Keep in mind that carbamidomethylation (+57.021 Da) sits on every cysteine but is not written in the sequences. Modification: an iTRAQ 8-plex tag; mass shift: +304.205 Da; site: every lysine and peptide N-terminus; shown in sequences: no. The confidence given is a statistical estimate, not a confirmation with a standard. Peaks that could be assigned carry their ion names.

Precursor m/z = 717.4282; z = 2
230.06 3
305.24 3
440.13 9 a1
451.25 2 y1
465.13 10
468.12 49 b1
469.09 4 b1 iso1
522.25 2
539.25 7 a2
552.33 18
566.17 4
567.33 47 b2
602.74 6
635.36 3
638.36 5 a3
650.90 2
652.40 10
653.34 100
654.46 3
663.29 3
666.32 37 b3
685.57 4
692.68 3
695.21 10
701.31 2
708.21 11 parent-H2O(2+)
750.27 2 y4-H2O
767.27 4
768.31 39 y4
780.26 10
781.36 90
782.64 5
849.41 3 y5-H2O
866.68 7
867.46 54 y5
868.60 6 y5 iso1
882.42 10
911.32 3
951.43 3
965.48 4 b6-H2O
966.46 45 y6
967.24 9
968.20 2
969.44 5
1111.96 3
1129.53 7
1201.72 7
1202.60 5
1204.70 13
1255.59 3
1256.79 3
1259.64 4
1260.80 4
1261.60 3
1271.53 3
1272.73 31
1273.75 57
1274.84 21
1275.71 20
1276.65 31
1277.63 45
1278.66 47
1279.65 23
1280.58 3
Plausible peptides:
1. YVVETSK, 65%
2. YVVESTK, 15%
3. something else, 20%
Two adjacent residues could be the other way round.
Neutral mass: 1432.842 Da

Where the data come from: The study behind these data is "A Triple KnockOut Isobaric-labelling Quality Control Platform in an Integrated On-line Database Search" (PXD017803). The specimen is from Saccharomyces cerevisiae. Peptides were generated by digestion with trypsin. MS/MS fragmentation: CID. Fragment tolerance: 0.5 m/z.